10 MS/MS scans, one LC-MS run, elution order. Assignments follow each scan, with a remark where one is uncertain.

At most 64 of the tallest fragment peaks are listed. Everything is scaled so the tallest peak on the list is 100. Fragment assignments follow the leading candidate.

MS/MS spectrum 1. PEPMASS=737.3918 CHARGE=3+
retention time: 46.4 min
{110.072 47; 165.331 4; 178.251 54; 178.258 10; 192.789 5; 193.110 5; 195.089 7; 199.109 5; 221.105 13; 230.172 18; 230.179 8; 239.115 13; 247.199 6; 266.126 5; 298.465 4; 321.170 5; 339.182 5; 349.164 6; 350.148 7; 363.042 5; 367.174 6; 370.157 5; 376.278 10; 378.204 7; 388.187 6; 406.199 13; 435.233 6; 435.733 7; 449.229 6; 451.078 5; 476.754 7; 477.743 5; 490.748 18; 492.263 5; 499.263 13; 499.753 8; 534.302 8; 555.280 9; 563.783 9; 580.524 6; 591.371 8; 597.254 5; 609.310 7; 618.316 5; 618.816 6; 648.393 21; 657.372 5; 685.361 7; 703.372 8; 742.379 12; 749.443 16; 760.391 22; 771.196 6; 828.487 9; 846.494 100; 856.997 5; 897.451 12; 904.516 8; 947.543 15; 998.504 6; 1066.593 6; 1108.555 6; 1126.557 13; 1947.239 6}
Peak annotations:
y7	846.494
immonium H	110.072
b5	760.391
y5	648.393
intact tag	230.172
b7-H2O^2+	490.748
y6	749.443
y8	947.543
internal-HT	239.115
b8	1126.557
internal-HT-H2O	221.105
b6	897.451
b5-H2O	742.379
y1	376.278
y7-H2O	828.487
b8^2+	563.783
b4	703.372
y4	591.371
b7^2+	499.753
internal-GH	195.089
b4-H2O	685.361
internal-HTQ-H2O	349.164
b7	998.504
b8-H2O	1108.555
internal-HTQ	367.174
y9-H2O	1066.593
b6^2+	449.229
internal-TP	199.109
internal-QH	266.126
Possible peptides:
1. [+229.1629]-C[+57.0215]P[+15.9949]VTGHTQHTPTGGGTK[+229.1629] | 70%

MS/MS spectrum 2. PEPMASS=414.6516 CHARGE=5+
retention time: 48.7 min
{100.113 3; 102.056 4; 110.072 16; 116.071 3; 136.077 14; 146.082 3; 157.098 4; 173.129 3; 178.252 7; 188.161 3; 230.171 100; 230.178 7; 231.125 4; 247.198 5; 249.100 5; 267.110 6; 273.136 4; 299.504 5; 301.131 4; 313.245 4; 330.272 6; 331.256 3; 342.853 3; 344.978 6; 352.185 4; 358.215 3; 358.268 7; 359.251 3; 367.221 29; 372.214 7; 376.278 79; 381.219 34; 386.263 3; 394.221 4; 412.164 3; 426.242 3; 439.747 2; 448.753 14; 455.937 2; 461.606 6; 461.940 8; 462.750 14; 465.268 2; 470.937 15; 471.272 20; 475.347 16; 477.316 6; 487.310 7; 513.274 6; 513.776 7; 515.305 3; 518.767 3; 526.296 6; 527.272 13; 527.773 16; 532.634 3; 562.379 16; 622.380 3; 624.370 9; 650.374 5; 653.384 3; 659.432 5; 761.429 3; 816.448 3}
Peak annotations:
intact tag	230.171
y1	376.278
b4^2+	381.219
b7^3+ M+1	471.272
y3	562.379
immonium H	110.072
y2	475.347
b6^2+ M+1	527.773
b7^3+	470.937
b5^2+	462.750
immonium Y	136.077
b6^2+	527.272
b3	624.370
internal-EK[+229.1629]	487.310
b4-H2O^2+	372.214
b1	358.268
internal-HE	267.110
a1	330.272
b2-H2O	477.316
internal-HE-H2O	249.100
y4	659.432
internal-YEK[+229.1629]	650.374
internal-HY	301.131
immonium E	102.056
internal-HY-CO	273.136
b4	761.429
y1-NH3	359.251
Possible peptides:
1. [+229.1629]-KHEHYEK[+229.1629]PSVK[+229.1629] | 85%
2. K[+229.1629]HEHYEK[+229.1629]PSVK[+229.1629] | 10%

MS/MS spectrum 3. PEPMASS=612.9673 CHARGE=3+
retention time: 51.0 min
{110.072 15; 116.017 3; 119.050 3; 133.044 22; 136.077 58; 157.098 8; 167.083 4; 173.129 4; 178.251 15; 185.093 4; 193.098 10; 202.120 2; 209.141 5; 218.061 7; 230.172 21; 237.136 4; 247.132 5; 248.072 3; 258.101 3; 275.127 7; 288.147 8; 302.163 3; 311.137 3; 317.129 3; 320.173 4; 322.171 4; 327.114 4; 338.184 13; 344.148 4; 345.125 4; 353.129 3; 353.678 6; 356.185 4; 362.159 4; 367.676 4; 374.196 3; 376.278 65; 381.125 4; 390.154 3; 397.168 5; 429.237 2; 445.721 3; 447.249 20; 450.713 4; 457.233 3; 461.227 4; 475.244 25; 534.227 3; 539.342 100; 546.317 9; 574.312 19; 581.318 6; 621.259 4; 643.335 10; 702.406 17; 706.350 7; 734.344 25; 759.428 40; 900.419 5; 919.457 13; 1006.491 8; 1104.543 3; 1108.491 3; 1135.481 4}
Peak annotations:
y2	539.342
y1	376.278
immonium Y	136.077
y4	759.428
b4	475.244
b6	734.344
immonium C(cam)	133.044
intact tag	230.172
a4	447.249
b5	574.312
y3	702.406
immonium H	110.072
b3	338.184
y5	919.457
a5	546.317
y6	1006.491
internal-PS-CO	157.098
internal-C[+57.0215]G	218.061
a6	706.350
internal-HH	275.127
internal-HVC[+57.0215]	397.168
internal-HV-CO	209.141
b8-H2O	900.419
internal-HH-CO	247.132
internal-HV	237.136
internal-C[+57.0215]PS-H2O	327.114
b3-H2O	320.173
internal-SHHV	461.227
internal-PS-H2O	167.083
internal-C[+57.0215]PS	345.125
internal-SHH	362.159
b6^2+	367.676
internal-SHH-H2O	344.148
a2	173.129
b10	1135.481
b8-H2O^2+	450.713
internal-C[+57.0215]GY	381.125
internal-PS	185.093
internal-HHVC[+57.0215]	534.227
internal-HHV	374.196
b4-H2O	457.233
internal-SC[+57.0215]	248.072
Possible peptides:
1. LSHHVC[+57.0215]PSC[+57.0215]GYYK[+229.1629] | 99%

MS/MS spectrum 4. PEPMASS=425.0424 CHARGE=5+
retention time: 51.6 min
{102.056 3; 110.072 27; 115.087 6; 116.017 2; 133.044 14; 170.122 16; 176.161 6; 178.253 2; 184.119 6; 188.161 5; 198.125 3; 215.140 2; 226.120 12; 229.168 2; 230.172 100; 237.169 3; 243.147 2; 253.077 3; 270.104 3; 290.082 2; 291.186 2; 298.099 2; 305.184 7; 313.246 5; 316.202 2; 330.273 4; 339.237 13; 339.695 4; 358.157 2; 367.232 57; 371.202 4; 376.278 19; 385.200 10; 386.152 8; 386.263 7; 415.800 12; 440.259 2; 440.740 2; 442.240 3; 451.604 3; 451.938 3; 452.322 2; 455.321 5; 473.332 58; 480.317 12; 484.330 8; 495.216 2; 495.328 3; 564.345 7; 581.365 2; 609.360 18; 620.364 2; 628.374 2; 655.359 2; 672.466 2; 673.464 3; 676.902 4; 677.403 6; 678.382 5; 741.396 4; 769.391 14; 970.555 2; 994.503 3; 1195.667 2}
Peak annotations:
intact tag	230.172
y2	473.332
b1	367.232
immonium H	110.072
y1	376.278
b3	609.360
b4	769.391
immonium C(cam)	133.044
a1	339.237
internal-PQ	226.120
b2	480.317
y3^2+	415.800
b4^2+	385.200
internal-C[+57.0215]PQ	386.152
y4^2+	484.330
b3^2+	305.184
y5^2+	564.345
b1^2+	184.119
y7^2+ M+1	677.403
y2-H2O	455.321
y7^2+	676.902
a4	741.396
y2^2+	237.169
immonium E	102.056
internal-PQ-CO	198.125
internal-HK[+229.1629]	495.328
internal-C[+57.0215]H-CO	270.104
y7^3+ M+1	451.938
y7^3+	451.604
b6	994.503
internal-EC[+57.0215]	290.082
y6^2+	628.374
internal-C[+57.0215]HK[+229.1629]	655.359
a2	452.322
internal-C[+57.0215]H	298.099
a3	581.365
Possible peptides:
1. [+229.1629]-HIEC[+57.0215]PQC[+57.0215]HK[+229.1629]PK[+229.1629] | 99%

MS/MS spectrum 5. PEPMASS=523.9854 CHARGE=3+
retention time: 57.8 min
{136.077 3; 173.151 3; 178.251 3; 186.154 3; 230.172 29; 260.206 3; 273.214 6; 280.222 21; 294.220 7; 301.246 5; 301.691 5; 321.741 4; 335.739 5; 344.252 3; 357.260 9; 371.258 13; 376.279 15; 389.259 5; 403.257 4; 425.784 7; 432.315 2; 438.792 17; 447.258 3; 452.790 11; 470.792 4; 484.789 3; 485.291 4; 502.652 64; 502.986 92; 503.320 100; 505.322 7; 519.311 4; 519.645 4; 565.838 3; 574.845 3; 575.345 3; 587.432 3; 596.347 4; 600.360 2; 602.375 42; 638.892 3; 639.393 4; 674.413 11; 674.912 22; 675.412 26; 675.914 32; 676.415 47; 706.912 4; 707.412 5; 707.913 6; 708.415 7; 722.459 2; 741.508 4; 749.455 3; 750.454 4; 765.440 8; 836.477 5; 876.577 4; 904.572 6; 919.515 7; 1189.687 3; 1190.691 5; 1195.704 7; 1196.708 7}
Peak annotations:
p-CH4SO^3+ M+2	503.320
p-CH4SO^3+ M+1	502.986
p-CH4SO^3+	502.652
y3	602.375
intact tag	230.172
y1	376.279
y4	765.440
b1^2+	294.220
y2	505.322
y6-CH4SO	919.515
b4-CH4SO	904.572
y5	836.477
y3^2+	301.691
b3-CH4SO	741.508
b3^2+	403.257
b1	587.432
immonium Y	136.077
b4^2+	484.789
Possible peptides:
1. [+229.1629]-K[+229.1629]M[+15.9949]AYPEK[+229.1629] | 90%

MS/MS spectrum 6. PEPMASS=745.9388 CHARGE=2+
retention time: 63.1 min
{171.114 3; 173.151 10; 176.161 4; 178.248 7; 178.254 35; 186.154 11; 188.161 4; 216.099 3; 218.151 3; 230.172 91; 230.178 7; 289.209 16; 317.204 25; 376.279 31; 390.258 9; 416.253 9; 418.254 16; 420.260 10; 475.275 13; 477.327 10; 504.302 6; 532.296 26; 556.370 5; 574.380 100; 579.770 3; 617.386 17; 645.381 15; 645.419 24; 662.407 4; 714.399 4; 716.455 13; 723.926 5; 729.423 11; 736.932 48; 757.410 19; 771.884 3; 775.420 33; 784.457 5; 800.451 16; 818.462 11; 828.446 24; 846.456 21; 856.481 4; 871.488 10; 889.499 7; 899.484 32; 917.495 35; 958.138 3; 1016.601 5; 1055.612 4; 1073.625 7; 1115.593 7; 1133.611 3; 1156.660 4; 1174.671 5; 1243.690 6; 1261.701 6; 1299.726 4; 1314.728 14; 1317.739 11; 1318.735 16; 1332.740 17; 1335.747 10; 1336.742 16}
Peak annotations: no assignments
Possible peptides: no reliable match

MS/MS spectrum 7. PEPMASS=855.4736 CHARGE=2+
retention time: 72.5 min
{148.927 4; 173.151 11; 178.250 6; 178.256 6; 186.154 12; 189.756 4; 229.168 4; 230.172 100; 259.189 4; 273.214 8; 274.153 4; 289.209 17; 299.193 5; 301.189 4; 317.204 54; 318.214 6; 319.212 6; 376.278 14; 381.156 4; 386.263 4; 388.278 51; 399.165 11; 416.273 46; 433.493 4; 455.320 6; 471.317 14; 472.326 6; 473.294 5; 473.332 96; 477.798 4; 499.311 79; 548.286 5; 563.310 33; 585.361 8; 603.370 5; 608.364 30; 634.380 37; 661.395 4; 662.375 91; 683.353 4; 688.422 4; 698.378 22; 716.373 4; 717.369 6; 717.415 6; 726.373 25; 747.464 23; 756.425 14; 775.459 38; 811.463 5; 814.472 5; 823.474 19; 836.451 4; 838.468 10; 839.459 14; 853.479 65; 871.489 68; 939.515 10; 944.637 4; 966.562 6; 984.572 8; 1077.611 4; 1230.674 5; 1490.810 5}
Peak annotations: no assignments
Possible peptides: unassigned

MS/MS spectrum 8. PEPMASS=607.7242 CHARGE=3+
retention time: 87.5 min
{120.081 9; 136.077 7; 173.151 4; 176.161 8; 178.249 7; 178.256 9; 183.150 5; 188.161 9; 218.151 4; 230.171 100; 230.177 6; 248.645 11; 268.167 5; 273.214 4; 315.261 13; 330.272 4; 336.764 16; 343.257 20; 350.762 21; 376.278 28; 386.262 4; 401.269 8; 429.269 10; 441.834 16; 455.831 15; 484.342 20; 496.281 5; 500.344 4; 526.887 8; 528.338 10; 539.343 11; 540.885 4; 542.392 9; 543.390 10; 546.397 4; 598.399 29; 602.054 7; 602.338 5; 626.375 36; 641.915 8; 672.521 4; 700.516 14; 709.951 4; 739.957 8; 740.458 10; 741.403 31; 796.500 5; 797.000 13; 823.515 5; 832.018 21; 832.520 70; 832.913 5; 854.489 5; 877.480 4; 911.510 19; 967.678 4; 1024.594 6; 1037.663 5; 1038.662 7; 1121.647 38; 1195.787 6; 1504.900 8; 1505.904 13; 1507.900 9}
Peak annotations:
intact tag	230.171
y8	1121.647
y3	626.375
y4	741.403
b7^2+	598.399
y1	376.278
b2^2+	350.762
b5^2+	484.342
b1	343.257
y6	911.510
b4^2+	455.831
b2	700.516
a1	315.261
y2	539.343
y9^2+ M+1	740.458
y9^2+	739.957
b8^2+	641.915
p-NH3^3+	602.054
immonium Y	136.077
y7	1024.594
b7	1195.787
y5	854.489
internal-PLGID	496.281
internal-PLG	268.167
a2	672.521
b6^2+	540.885
b5	967.678
Possible peptides:
1. [+229.1629]-LK[+229.1629]PLGIDSYK[+229.1629] | 99%

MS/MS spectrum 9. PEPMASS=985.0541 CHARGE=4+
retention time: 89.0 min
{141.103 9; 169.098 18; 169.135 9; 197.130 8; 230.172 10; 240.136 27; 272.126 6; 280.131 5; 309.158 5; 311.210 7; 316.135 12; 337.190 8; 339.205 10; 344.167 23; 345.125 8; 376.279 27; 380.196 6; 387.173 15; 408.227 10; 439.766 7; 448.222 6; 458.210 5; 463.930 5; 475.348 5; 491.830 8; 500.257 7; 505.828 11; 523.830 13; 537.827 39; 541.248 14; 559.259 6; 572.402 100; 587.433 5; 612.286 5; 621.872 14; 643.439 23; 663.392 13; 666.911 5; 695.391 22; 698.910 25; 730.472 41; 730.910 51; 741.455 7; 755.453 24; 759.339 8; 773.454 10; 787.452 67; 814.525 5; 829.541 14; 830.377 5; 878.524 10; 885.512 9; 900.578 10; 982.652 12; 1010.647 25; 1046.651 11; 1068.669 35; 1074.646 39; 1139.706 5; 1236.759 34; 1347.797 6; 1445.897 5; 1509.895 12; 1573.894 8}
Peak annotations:
y3	572.402
b11^2+	787.452
b10^2+	730.910
y5	730.472
y9	1068.669
y11	1236.759
y1	376.279
internal-APA	240.136
y4	643.439
internal-PVM[+15.9949]	344.167
b9^2+	695.391
internal-PA	169.098
y6	829.541
intact tag	230.172
y7	900.578
internal-PAAV	339.205
internal-PAPAA	408.227
b13^2+	885.512
internal-PA-CO	141.103
internal-PV-CO	169.135
internal-PAPA	337.190
b11	1573.894
internal-PV	197.130
internal-AEA	272.126
y12-NH3	1347.797
internal-PVM[+15.9949]GGT	559.259
b1	587.433
y10	1139.706
internal-PVM[+15.9949]GG	458.210
y2	475.348
Possible peptides:
1. [+229.1629]-K[+229.1629]GSM[+31.9898]PVPAMALPVM[+15.9949]GGTAEAAVQPAPAAVSAPVK[+229.1629] | 20%
2. [+229.1629]-K[+229.1629]GSMPVPAM[+31.9898]ALPVM[+15.9949]GGTAEAAVQPAPAAVSAPVK[+229.1629] | 15%

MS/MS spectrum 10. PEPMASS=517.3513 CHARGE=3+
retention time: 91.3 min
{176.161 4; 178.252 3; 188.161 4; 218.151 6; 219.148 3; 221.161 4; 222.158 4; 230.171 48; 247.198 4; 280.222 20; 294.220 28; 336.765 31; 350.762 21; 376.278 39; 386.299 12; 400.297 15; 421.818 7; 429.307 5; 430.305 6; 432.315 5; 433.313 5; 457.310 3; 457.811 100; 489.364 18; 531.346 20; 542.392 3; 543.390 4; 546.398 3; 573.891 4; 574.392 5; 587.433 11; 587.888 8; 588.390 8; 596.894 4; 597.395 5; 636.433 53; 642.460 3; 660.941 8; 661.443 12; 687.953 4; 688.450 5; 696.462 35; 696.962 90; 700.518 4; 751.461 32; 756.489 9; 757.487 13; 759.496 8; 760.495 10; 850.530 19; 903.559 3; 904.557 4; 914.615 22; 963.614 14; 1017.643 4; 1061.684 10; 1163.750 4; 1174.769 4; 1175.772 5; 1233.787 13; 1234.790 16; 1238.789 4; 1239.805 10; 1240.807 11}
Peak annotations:
b4^2+	457.811
y3	636.433
intact tag	230.171
y1	376.278
y4	751.461
b1^2+	294.220
b4	914.615
b2^2+	350.762
b5^2+	531.346
y5	850.530
y2	489.364
b3^2+	400.297
y6	963.614
b1	587.433
b5	1061.684
b6^2+ M+1	588.390
b6^2+	587.888
b6 M+1	1175.772
b6	1174.769
b2	700.518
Possible peptides:
1. [+229.1629]-K[+229.1629]IVDFIK[+229.1629] | 99%

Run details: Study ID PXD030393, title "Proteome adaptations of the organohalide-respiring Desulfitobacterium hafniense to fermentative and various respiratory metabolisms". Taxon: Desulfitobacterium hafniense DCB-2. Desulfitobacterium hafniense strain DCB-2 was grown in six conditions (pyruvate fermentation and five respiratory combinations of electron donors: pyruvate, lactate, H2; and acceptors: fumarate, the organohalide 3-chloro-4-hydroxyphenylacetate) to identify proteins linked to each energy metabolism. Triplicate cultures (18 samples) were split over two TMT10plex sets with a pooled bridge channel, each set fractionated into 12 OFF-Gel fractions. Sample details: strain: DCB-2; material: cells; extract: OFF-Gel peptide fraction; fraction: 11. Peptides were generated by digestion with trypsin. Recorded with HCD fragmentation (instrument: Orbitrap Fusion Lumos).